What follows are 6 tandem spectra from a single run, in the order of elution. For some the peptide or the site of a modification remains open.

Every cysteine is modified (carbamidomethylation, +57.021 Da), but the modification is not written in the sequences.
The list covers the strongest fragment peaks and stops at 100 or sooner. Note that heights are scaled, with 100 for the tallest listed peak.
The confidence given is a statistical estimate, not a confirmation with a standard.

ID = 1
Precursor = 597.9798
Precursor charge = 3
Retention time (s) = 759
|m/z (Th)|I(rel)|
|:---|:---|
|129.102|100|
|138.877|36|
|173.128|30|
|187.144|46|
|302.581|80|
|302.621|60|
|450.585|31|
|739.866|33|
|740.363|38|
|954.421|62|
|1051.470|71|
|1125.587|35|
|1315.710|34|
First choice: VTINGKKPATEGYEER
Estimated confidence: low, 60%
Other possibilities: anything else (low, 40%)
Observed mass: 1790.918 Da
Ion assignments: 173.128 is a2, 739.866 is y13²⁺, 740.363 is y13²⁺ iso1, 954.421 is y8, 1051.470 is y9

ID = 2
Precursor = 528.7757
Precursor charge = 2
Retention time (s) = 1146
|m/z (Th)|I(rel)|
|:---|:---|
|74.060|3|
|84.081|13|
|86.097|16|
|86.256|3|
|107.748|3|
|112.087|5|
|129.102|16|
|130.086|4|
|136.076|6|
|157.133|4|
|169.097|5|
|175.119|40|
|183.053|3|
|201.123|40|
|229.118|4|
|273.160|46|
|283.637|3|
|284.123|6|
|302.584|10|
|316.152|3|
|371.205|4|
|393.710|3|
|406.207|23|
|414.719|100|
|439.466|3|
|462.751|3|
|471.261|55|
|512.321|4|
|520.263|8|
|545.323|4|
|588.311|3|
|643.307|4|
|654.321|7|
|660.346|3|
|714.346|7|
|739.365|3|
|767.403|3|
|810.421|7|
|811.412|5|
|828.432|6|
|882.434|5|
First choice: DLPADVRDR
Estimated confidence: high, 90%
Other possibilities: none found
Molecular formula: C43H73N15O16
Calculated monoisotopic mass: 1055.5360 Da
Protein match: Pyruvate carboxylase (ASPBRDRAFT_127560, A0A1L9UI34)
Observed mass: 1055.537 Da
Ion assignments: 86.097 is imm L/I, 112.087 is imm R-NH3, 169.097 is PA internal, 175.119 is y1, 201.123 is a2, 229.118 is b2, 273.160 is y4²⁺, 284.123 is PAD internal, 371.205 is DVR internal, 406.207 is y7-NH3²⁺, 414.719 is y7²⁺, 462.751 is y8-NH3²⁺, 471.261 is y8²⁺, 520.263 is precursor-NH3²⁺, 654.321 is PADVRD internal, 660.346 is y5, 714.346 is y6-NH3, 767.403 is b7, 810.421 is y7-H2O, 811.412 is y7-NH3, 828.432 is y7, 882.434 is b8

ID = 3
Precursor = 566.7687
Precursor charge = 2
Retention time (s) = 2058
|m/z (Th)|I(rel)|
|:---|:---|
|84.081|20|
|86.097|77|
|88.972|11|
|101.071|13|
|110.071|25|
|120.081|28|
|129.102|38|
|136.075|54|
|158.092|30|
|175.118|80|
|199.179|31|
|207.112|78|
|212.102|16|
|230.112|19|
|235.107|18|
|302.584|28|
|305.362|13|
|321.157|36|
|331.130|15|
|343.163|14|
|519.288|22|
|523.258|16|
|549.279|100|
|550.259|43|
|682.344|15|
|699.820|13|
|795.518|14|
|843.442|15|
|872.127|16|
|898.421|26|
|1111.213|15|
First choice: SFDTYGVTSR
Estimated confidence: moderate, 80%
Other possibilities: anything else (very low, 20%)
Observed mass: 1131.523 Da
Ion assignments: 120.081 is imm F, 136.075 is imm Y, 158.092 is y1-NH3, 175.118 is y1, 207.112 is a2, 235.107 is b2, 519.288 is y5, 682.344 is y6, 898.421 is y8

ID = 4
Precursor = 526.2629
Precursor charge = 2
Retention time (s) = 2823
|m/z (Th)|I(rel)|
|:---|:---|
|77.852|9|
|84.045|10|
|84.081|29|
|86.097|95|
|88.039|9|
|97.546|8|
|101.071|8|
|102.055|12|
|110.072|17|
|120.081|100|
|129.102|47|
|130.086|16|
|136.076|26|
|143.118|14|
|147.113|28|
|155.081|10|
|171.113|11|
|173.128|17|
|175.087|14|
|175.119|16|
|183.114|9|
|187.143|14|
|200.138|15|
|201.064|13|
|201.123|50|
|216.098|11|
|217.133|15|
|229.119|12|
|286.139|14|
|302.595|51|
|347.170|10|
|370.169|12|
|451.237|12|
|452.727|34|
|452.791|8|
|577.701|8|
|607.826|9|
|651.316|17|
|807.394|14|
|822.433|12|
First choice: no confident match
Observed mass: 1050.511 Da

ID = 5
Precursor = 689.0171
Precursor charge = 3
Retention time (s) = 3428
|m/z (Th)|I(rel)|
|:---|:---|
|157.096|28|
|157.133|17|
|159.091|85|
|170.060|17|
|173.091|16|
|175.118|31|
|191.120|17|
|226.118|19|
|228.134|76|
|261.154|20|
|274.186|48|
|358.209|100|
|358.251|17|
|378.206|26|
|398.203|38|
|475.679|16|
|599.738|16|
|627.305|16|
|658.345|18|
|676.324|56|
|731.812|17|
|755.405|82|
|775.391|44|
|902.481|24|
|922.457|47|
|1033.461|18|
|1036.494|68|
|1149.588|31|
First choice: WTQDLYKDLFPGKDPNK
Estimated confidence: high, 90%
Other possibilities: none found
Molecular formula: C96H141N23O28
Calculated monoisotopic mass: 2064.0316 Da
Protein match: linoleate 8R-lipoxygenase (ASPBRDRAFT_127895, A0A1L9UH05)
Observed mass: 2064.029 Da
Ion assignments: 159.091 is imm W, 261.154 is y2, 358.209 is y3, 378.206 is y7²⁺, 398.203 is PGKD internal, 658.345 is y6, 755.405 is y7, 902.481 is y8, 1033.461 is b8-NH3
Apparently also in the isolation window: GVAINFVTADDVR/2 at m/z 688.86, with 157.096 is b2, 175.118 is y1, 228.134 is b3, 274.186 is y2, 676.324 is y6, 775.391 is y7, 922.457 is y8, 1149.588 is y10

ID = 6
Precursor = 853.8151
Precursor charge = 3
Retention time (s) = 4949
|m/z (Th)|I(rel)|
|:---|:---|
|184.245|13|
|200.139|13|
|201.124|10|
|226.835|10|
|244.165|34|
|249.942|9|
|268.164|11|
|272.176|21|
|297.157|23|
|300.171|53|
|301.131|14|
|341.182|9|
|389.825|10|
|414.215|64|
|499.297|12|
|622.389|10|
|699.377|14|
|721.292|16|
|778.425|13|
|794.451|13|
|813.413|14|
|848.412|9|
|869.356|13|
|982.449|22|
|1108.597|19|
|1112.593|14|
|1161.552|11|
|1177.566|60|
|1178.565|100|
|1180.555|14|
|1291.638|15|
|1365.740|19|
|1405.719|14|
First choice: LGTTVTPAQVILAWSQVGGHSVIPK
Estimated confidence: low, 60%
Other possibilities: anything else (low, 40%)
Observed mass: 2558.423 Da
Ion assignments: 244.165 is y2, 272.176 is y5²⁺, 794.451 is y8, 1108.597 is y11, 1365.740 is y13

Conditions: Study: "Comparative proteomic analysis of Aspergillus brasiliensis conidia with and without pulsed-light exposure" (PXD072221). Organism: Aspergillus brasiliensis CBS 101740. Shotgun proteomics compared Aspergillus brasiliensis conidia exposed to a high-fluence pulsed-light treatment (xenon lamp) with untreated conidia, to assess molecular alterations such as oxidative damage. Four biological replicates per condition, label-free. The sample: strain: CBS 101740; material: conidia; treatment: untreated control; dose: 0 J/cm2. The protease here was trypsin. Spectra were acquired on Q Exactive HF.